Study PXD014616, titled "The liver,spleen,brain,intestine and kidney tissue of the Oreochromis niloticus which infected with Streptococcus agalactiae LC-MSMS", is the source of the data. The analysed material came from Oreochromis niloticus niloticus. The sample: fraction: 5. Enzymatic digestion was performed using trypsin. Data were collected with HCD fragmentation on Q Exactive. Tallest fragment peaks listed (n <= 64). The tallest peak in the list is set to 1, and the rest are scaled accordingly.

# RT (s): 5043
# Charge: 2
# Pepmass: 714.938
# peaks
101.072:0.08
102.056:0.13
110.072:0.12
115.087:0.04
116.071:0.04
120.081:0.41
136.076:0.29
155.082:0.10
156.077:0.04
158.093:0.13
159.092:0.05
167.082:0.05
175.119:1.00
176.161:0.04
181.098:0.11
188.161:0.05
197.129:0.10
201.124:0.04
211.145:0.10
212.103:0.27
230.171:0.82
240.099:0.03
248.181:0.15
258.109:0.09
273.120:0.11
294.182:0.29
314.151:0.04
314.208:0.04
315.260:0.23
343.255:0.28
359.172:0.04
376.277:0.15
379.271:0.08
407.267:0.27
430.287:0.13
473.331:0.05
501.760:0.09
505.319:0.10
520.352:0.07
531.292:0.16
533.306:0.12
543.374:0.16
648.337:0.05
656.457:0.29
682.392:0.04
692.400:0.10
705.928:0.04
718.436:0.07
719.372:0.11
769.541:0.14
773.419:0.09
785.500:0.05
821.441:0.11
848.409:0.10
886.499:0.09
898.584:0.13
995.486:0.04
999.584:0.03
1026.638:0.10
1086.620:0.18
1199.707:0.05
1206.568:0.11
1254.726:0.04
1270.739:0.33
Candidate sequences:
- [TMT6plex]-LSLLIEQIDR, probability 99%
PTMs: a TMT 6/10/11-plex tag on the N-terminus
Molecular formula: C61[13C]4H114N15[15N]O19
Bonds covered: 8 of 9
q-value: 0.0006
Protein: Regulator of microtubule dynamics protein 2 (LOC100705572, A0A669CDJ8)
Organism: Oreochromis niloticus
Measured neutral mass: 1427.861 Da
Peak annotations: 175.119 [y(1)], 531.292 [y(4)], 773.419 [y(6)], 886.499 [y(7)], 999.584 [y(8)], 1086.620 [y(9)], 343.255 [b(1)], 430.287 [b(2)], 543.374 [b(3)], 656.457 [b(4)], 769.541 [b(5)], 898.584 [b(6)], 1026.638 [b(7)], 158.093 [y(1)-NH3], 273.120 [y(2)-NH3], 315.260 [a(1)], 705.928 [parent-H2O++], 314.208 [SLL internal], 101.072 [Imm-Q], 102.056 [Imm-E], 230.171 [cleaved tag]